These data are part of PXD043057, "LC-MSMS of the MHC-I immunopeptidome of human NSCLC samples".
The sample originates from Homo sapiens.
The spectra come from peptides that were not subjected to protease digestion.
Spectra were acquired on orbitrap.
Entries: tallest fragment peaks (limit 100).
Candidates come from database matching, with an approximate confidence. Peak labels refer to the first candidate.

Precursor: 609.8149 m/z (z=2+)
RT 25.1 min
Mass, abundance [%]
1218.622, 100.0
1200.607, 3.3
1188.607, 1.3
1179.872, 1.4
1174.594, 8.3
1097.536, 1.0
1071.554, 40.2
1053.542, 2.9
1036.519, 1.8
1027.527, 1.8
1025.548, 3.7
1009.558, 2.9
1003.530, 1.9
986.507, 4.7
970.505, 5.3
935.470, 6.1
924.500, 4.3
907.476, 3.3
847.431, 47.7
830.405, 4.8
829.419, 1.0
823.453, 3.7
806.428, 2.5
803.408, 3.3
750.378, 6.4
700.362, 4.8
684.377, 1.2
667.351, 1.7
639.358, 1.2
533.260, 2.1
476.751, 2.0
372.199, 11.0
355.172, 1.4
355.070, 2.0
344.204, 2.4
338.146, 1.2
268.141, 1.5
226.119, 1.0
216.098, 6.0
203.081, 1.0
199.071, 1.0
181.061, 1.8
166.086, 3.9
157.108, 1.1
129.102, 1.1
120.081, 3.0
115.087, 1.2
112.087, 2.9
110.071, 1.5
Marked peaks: 166.086 is y1 +F, 750.378 is y6, 847.431 is y7 +P, 1003.530 is y8 +R, 216.098 is b2 +SQ, 372.199 is b3 +R, 667.351 is b6 +PPT, 823.453 is b7 +R, 476.751 is b8^2 +E, 1053.542 is b9 +T, 829.419 is y7-H2O, 830.405 is y7-NH3, 986.507 is y8-NH3, 199.071 is b2-NH3, 355.172 is b3-NH3, 806.428 is b7-NH3, 935.470 is b8-NH3, 1036.519 is b9-NH3, 344.204 is a3, 639.358 is a6, 1025.548 is a9, 1218.622 is parent, 112.087 is imm. R-NH3, 120.081 is imm. F
Candidate sequences: {"SQRPPTRETF": "99%"}
Elemental formula: C52H83N17O17
Calculated mass: 1217.6153 Da
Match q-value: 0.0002
Protein: Phosphoinositide 3-kinase adapter protein 1 (PIK3AP1, Q6ZUJ8)
Protein positions: 785-794
Precursor neutral mass: 1217.615 Da